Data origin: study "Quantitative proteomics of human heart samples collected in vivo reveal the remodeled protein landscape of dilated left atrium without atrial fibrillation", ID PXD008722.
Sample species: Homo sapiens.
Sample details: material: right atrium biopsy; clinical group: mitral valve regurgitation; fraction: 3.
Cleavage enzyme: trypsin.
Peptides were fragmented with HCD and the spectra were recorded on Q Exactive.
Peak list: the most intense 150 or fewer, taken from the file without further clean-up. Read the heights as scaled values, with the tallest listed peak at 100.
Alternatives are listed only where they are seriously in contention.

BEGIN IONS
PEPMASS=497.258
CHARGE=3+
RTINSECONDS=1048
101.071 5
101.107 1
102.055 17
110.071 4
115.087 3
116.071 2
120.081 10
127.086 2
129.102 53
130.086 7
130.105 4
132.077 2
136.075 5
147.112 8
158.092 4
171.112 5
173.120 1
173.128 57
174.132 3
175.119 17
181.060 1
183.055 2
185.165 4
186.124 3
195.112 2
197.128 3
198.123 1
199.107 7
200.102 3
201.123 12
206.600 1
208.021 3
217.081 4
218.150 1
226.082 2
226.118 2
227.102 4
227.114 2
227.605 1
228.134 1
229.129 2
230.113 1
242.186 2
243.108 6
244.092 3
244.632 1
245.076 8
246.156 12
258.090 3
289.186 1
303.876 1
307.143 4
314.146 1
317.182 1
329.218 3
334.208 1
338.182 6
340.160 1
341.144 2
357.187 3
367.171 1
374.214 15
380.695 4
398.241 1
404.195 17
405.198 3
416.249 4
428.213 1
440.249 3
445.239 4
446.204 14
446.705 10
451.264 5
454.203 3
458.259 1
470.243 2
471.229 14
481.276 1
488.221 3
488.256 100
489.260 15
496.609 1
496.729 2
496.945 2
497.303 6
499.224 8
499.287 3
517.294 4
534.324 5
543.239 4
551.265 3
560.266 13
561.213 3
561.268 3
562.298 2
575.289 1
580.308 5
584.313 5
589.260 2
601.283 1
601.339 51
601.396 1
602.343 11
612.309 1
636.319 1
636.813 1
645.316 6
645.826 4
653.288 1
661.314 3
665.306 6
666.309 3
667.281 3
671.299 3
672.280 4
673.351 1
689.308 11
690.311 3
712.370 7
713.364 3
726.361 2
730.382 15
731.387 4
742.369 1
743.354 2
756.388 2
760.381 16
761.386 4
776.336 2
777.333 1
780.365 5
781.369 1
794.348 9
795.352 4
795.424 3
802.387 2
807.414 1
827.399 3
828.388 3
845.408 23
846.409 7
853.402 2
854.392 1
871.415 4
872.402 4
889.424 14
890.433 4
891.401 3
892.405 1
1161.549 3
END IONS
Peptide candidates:
1. SLKSTQDEINQAR | 0.99
Chemical formula: C60H104N20O24
Monoisotopic mass: 1488.7532 Da
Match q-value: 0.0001
Source protein: Epidermal growth factor receptor substrate 15-like 1 (EPS15L1, Q9UBC2)
Protein's organism: Homo sapiens
Residues whose order the peaks leave open: S1-L2
Interpreted peaks:
| m/z | ion |
|---|---|
| 101.071 | imm(Q) |
| 101.107 | imm(K) |
| 102.055 | imm(E) |
| 158.092 | y1-NH3 |
| 173.128 | a2 |
| 174.132 | a2 iso1 |
| 175.119 | y1 |
| 200.102 | int. QA |
| 201.123 | b2 |
| 217.081 | int. DE-CO |
| 228.134 | int. IN |
| 229.129 | y2-NH3 |
| 230.113 | int. TQ |
| 242.186 | int. LK |
| 243.108 | int. NQ |
| 244.092 | int. QD |
| 244.632 | y4^2+ |
| 245.076 | int. DE |
| 246.156 | y2 |
| 314.146 | int. NQA |
| 317.182 | int. KST |
| 329.218 | b3 |
| 357.187 | y3-NH3 |
| 374.214 | y3 |
| 380.695 | b7^2+ |
| 398.241 | b4-H2O |
| 416.249 | b4 |
| 445.239 | int. KSTQ |
| 470.243 | y4-H2O |
| 471.229 | y4-NH3 |
| 488.256 | y4 |
| 489.260 | y4 iso1 |
| 499.287 | b5-H2O |
| 517.294 | b5 |
| 584.313 | y5-NH3 |
| 601.339 | y5 |
| 602.343 | y5 iso1 |
| 636.319 | y11-H2O^2+ |
| 636.813 | y11-NH3^2+ |
| 712.370 | y6-H2O |
| 730.382 | y6 |
| 731.387 | y6 iso1 |
| 742.369 | b7-H2O |
| 743.354 | b7-NH3 |
| 760.381 | b7 |
| 761.386 | b7 iso1 |
| 827.399 | y7-H2O |
| 828.388 | y7-NH3 |
| 845.408 | y7 |
| 846.409 | y7 iso1 |
| 871.415 | b8-H2O |
| 872.402 | b8-NH3 |
| 889.424 | b8 |
| 890.433 | b8 iso1 |
| 1161.549 | y10 |